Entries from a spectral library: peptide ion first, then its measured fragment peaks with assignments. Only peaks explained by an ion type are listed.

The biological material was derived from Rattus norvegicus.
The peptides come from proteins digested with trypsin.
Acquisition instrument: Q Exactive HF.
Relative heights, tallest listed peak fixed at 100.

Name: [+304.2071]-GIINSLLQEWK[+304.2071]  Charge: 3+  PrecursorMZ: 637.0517
159.092|26 = Imm-W, 230.114|38 = internal-QE-CO, 242.150|11 = internal-LQ, 258.108|12 = internal-QE, 305.214|16 = whole tag, 362.236|9 = b1, 451.320|99 = y1, 475.320|46 = b2
588.404|64 = b3, 620.373|11 = y2-NH3, 702.447|49 = b4, 748.435|8 = y3-H2O, 761.484|13 = a5, 766.442|36 = y3, 771.468|88 = b5-H2O, 789.479|100 = b5
874.568|13 = a6, 876.490|10 = y4-H2O, 877.473|16 = y4-NH3, 884.552|17 = b6-H2O, 894.499|18 = y4, 902.562|46 = b6, 1015.647|16 = b7
Reliability: high

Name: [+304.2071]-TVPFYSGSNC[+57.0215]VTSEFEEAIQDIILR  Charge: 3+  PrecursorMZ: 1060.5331
120.081|13 = Imm-F, 136.076|26 = Imm-Y, 175.119|25 = y1, 288.203|19 = y2, 401.287|26 = y3, 406.262|22 = b1, 505.330|100 = b2, 514.371|28 = y4
629.398|20 = y5, 749.452|73 = b4, 757.457|49 = y6, 870.541|39 = y7, 884.519|14 = a5, 912.514|77 = b5, 941.578|44 = y8, 999.547|37 = b6
1056.569|16 = b7, 1070.621|41 = y9, 1143.603|19 = b8, 1199.663|45 = y10, 1257.644|19 = b9, 1346.732|65 = y11, 1417.674|64 = b10, 1475.780|22 = y12
1562.806|37 = y13, 1617.790|14 = b12, 1663.854|52 = y14, 2762.276|17 = b22-NH3
Reliability: high